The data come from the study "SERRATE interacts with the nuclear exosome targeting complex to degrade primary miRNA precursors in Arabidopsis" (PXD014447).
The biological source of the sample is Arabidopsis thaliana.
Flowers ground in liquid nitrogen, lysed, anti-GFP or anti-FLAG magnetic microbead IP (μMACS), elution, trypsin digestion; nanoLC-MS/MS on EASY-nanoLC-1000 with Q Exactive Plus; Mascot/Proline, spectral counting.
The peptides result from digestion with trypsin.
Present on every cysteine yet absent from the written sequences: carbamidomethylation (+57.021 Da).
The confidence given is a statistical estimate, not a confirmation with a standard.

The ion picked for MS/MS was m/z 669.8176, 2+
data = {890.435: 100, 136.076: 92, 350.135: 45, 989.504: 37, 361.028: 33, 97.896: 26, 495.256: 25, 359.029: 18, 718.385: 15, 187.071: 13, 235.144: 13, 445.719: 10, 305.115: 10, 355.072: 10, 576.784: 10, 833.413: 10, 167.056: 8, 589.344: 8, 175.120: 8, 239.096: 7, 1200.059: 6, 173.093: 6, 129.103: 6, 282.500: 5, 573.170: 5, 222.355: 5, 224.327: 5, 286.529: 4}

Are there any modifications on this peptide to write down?
No modifications to list.

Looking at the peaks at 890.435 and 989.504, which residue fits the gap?
The step is 99.069; valine (V) has residue mass 99.068 and matches it.

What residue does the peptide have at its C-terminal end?
R (arginine).

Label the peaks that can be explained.
175.12  y1+
589.34  y5+
718.39  y6+
833.41  y7+
890.44  y8+
445.72  y8++
989.50  y9+
495.26  y9++
576.78  y10++
187.07  b2+
350.14  b3+
136.08  immonium Y

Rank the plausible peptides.
#1 DAYVGDEAQSKR 0.99

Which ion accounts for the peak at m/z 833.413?
The identity of the m/z 833.413 peak is y7+: the last 7 residues (DEAQSKR), charge 1+.